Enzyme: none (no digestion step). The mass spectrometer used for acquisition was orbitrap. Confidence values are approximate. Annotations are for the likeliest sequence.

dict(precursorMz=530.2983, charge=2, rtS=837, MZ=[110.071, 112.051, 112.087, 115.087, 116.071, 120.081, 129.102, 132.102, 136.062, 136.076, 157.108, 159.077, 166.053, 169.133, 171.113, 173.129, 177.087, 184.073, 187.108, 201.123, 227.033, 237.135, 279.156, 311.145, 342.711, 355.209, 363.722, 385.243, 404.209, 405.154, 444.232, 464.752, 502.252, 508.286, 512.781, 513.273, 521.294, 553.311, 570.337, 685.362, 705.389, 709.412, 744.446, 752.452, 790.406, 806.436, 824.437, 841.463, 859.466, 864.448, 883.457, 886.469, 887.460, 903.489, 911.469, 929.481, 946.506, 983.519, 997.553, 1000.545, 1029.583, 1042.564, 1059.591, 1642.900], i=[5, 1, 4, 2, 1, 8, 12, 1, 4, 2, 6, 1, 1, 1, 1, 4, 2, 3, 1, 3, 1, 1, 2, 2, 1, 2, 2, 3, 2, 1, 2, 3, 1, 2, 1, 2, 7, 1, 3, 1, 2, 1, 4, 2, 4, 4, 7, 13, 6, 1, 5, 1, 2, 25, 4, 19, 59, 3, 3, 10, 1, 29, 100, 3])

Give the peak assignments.
y1 +L 132.102
y6 705.389
y7 +T 806.436
y8 +P 903.489
b3 +RPT 355.209
b5 +SK 570.337
b6^2 +R 363.722
b7 +D 841.463
b8^2 +S 464.752
y2-H2O 201.123
y8-NH3 886.469
b2-NH3 237.135
b5-NH3 553.311
b6-NH3 709.412
b7-NH3 824.437
b8-NH3 911.469
p-H2O^2 521.294
p 1059.591
imm R-NH3 112.087

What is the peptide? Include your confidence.
RPTSKRDSL
P(correct): 0.99

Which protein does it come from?
Replication factor C subunit 1 (RFC1, P35251), residues 530 to 538.

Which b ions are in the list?
b3, b5, b6, b7 and b8.

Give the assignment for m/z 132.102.
m/z 132.102 represents y1, namely the last residue (L), charge 1+.

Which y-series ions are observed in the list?
y1, y6, y7 and y8.